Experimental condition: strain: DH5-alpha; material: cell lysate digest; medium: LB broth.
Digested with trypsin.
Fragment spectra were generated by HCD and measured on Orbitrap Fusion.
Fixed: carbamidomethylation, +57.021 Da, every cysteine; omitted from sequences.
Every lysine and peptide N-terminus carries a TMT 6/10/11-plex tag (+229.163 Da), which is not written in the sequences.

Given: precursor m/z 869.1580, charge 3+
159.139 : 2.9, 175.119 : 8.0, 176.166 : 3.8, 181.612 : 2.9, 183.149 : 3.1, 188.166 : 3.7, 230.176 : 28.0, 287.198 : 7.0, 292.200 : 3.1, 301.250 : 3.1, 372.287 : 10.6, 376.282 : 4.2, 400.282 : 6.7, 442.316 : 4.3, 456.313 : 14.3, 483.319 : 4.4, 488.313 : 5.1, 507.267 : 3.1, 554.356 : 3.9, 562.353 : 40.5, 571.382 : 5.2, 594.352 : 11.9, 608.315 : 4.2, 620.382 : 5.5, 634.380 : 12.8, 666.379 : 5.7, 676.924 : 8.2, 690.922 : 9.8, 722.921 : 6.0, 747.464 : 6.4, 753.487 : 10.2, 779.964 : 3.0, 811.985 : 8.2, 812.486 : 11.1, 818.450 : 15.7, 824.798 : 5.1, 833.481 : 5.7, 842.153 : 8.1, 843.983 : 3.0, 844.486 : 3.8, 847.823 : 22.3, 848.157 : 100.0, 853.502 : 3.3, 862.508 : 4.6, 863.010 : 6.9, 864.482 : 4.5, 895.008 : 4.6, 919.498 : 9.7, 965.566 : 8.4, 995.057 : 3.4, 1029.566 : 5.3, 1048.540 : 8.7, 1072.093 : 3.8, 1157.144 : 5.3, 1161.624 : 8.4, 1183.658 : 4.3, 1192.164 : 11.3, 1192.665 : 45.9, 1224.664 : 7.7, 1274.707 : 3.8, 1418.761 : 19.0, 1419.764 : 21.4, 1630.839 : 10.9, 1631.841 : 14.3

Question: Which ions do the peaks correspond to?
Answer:
175.119	y1
507.267	y4
608.315	y5
818.450	y7
919.498	y8
1048.540	y9
1161.624	y10
1274.707	y11
1418.761	y13
1630.839	y15
666.379	b9^2
722.921	b10^2
843.983	b12^2
847.823	prec-CH4SO^3
844.486	b12^2 isotope
1419.764	y13 isotope
1631.841	y15 isotope

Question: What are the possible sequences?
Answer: GLM[Oxidation]AKPDGSIIETPITANFR
Probability: 99%